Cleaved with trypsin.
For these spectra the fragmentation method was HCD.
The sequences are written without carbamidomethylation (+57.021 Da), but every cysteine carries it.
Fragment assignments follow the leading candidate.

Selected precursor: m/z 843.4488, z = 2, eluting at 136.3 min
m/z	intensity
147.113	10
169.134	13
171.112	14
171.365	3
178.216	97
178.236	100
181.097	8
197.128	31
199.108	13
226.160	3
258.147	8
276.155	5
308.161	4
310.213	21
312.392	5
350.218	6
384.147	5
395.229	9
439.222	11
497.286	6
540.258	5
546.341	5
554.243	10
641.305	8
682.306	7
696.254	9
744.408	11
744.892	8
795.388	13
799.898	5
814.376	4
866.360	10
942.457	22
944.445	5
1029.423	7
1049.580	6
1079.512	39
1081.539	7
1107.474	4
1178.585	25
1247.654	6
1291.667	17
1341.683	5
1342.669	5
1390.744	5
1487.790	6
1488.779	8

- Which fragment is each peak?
  147.113 = y1+; 276.155 = y2+; 439.222 = y3+; 554.243 = y4+; 682.306 = y5+; 795.388 = y6+; 942.457 = y7+; 1079.512 = y8+; 540.258 = y8++; 1178.585 = y9+; 1291.667 = y10+; 1390.744 = y11+; 1487.790 = y12+; 199.108 = b2+; 395.229 = b4+; 258.147 = y2-H2O+; 181.097 = b2-H2O+; 171.112 = a2+; 310.213 = internal PVI; 350.218 = internal IVH; 497.286 = internal IVHF; 546.341 = internal PVIVH

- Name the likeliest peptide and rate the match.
  PTPVIVHFIQDYEK 99%

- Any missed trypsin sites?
  No site was missed.